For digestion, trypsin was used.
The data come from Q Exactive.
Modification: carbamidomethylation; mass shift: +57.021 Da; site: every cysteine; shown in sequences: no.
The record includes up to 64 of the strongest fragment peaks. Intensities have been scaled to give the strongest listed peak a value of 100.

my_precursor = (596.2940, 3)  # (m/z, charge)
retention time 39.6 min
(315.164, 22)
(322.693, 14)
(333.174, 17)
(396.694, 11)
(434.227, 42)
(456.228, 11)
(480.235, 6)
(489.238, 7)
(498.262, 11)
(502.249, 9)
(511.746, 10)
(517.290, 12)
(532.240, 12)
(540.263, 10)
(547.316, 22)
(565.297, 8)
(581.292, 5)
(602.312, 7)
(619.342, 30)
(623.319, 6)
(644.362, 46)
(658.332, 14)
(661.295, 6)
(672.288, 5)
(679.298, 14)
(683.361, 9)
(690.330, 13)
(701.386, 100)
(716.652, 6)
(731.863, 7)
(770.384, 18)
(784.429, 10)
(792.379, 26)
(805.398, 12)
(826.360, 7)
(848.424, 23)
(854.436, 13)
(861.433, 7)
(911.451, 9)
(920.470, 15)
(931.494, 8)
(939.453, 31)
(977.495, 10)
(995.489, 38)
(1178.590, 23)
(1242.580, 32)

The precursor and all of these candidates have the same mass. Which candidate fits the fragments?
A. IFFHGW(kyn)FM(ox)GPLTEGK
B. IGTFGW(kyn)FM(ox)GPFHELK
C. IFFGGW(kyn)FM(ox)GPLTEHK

Candidate A: IFFHGW(kyn)FM(ox)GPLTEGK. The counts of b and y ions that match are 13 for A, 0 for B and 1 for C.

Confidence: fairly high
Peak assignments:
315.164  y3-H2O
333.174  y3
396.694  b6²⁺
434.227  y4
489.238  y9-H2O²⁺
547.316  y5
602.312  b5
644.362  y6
683.361  y7-H2O
690.330  y12²⁺
701.386  y7
792.379  b6
848.424  y8
931.494  y9-CH4SO
939.453  b7
977.495  y9-H2O
995.489  y9
1178.590  y11-CH4SO
1242.580  y11